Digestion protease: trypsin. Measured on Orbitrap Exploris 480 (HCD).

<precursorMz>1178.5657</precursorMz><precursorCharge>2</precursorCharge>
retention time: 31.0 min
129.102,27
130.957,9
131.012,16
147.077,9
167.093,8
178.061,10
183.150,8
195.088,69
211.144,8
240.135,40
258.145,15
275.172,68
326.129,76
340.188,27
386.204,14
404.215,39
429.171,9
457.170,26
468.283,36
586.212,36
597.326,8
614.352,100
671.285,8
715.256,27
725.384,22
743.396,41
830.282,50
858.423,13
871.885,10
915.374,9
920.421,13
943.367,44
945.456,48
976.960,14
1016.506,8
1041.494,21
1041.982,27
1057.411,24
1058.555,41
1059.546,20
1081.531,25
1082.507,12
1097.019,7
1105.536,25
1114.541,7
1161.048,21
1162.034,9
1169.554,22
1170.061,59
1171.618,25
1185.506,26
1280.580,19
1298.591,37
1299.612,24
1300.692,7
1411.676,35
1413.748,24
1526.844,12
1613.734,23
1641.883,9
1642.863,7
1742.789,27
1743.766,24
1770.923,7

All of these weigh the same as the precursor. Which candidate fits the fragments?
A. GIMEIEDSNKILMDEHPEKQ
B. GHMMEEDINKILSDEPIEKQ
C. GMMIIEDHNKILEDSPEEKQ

Answer B: GHMMEEDINKILSDEPIEKQ. Count of matched b and y ions: 6 for A, 29 for B and 7 for C.

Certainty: confident, 99%
Labelled peaks: 147.08 = y1 | 167.09 = a2 | 183.15 = internal-PI-CO | 195.09 = b2 | 211.14 = internal-PI | 258.15 = y2-NH3 | 275.17 = y2 | 326.13 = b3 | 340.19 = internal-EPI | 386.20 = y3-H2O | 404.22 = y3 | 457.17 = b4 | 468.28 = internal-PIEK | 586.21 = b5 | 597.33 = y5-NH3 | 614.35 = y5 | 715.26 = b6 | 725.38 = y6-H2O | 743.40 = y6 | 830.28 = b7 | 858.42 = y7 | 871.89 = b15++ | 915.37 = a8 | 920.42 = b16++ | 943.37 = b8 | 945.46 = y8 | 976.96 = b17++ | 1057.41 = b9 | 1081.53 = y18++ | 1097.02 = b19-NH3++ | 1105.54 = b19++ | 1169.55 = parent-H2O++ | 1170.06 = parent-NH3++ | 1171.62 = y10 | 1185.51 = b10 | 1280.58 = b11-H2O | 1298.59 = b11 | 1411.68 = b12 | 1526.84 = y13 | 1613.73 = b14 | 1641.88 = y14 | 1742.79 = b15 | 1770.92 = y15